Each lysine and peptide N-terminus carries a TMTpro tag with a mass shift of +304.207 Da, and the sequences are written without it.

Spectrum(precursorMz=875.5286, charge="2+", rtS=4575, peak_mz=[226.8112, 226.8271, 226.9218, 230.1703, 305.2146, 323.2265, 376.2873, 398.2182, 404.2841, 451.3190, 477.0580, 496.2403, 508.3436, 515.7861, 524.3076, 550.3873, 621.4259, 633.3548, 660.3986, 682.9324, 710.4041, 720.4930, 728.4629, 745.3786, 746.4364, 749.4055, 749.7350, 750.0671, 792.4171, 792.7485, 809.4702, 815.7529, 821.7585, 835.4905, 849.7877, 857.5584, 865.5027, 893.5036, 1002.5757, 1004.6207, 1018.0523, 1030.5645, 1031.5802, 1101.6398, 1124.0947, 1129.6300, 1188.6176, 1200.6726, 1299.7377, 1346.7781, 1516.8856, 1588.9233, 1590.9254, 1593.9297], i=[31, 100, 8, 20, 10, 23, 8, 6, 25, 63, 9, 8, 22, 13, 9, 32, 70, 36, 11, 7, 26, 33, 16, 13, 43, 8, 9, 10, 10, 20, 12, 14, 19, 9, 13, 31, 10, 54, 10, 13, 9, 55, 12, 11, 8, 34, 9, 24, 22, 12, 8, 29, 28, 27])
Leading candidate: VNDLFHVAVK
Reliability: 0.99
PTMs: only the fixed ones
Molecular formula: C69[13C]14H134N16[15N]4O20
Calculated mass: 1749.0434 Da
Explained intensity: 52%
Backbone bonds with an ion: 8 of 9
Source protein: Uncharacterized protein (Bd1106, Q6MNX2)
Protein positions: 176-185
Species: Bdellovibrio bacteriovorus
Neutral mass: 1749.043 Da
Order not fixed by the main ion series: N2-D3
What each peak is: {"451.3190": "y1+", "550.3873": "y2+", "621.4259": "y3+", "720.4930": "y4+", "857.5584": "y5+", "1004.6207": "y6+", "1346.7781": "y9+", "404.2841": "b1+", "633.3548": "b3+", "746.4364": "b4+", "893.5036": "b5+", "1030.5645": "b6+", "515.7861": "b6++", "1129.6300": "b7+", "1200.6726": "b8+", "1299.7377": "b9+", "376.2873": "a1+", "1002.5757": "a6+", "1101.6398": "a7+", "398.2182": "int. LFH", "305.2146": "intact tag"}

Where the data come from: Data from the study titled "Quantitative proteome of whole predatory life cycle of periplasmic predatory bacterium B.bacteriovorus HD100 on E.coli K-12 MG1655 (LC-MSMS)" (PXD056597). Source species: Bdellovibrio bacteriovorus HD100. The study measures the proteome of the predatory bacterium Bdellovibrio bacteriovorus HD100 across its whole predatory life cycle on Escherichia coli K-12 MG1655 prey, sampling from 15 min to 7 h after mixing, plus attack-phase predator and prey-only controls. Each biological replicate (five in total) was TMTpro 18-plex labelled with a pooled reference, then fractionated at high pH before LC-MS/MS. Sample conditions: strain: HD100 and K-12 MG1655; material: cell pellet; genotype: wild type; medium: Ca/HEPES buffer. The sample was digested using trypsin. The spectra were recorded on Orbitrap Fusion Lumos.